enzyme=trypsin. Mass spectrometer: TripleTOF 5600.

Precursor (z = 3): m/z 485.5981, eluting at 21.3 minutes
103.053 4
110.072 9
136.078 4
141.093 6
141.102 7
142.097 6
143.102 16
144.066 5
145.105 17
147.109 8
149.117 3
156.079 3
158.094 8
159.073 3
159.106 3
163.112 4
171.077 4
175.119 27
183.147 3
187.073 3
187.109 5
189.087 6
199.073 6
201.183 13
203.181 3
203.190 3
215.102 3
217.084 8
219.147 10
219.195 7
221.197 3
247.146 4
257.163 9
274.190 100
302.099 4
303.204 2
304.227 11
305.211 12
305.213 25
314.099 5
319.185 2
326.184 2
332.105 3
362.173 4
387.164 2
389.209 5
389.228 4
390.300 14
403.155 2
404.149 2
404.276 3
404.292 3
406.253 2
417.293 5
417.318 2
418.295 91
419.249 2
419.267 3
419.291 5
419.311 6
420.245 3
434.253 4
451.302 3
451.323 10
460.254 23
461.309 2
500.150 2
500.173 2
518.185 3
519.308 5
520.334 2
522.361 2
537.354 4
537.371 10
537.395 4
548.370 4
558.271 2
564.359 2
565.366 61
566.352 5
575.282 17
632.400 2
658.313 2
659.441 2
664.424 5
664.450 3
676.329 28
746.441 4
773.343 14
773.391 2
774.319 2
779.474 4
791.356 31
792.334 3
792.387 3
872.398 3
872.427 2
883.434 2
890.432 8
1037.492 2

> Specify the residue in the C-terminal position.
That is arginine (R).

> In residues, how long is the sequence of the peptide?
Number of residues: 10.

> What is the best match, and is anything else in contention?
(itraq8)-IFVDTDADVR
Match confidence: 0.99

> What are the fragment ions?
ion	m/z
y1-NH3	158.094
y1	175.119
DA internal	187.073
VD-CO internal	187.109
DT-CO internal	189.087
DT-H2O internal	199.073
VD internal	215.102
DT internal	217.084
FV internal	247.146
y2-NH3	257.163
y2	274.190
DAD internal	302.099
cleaved tag	305.213
FVD internal	362.173
y3	389.209
a1	390.300
b1	418.295
y4	460.254
a2	537.371
b2	565.366
y5	575.282
y6-H2O	658.313
b3	664.424
y6	676.329
y7-H2O	773.343
y7-NH3	774.319
b4	779.474
y7	791.356
y8-H2O	872.398
y8	890.432
y9	1037.492

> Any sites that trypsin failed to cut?
None present.

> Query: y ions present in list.
y1, y2, y3, y4, y5, y6, y7, y8 and y9.

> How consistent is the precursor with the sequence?
The calculated m/z comes out at 485.5979, for an error of +0.3 ppm.

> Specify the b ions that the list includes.
b1, b2, b3 and b4.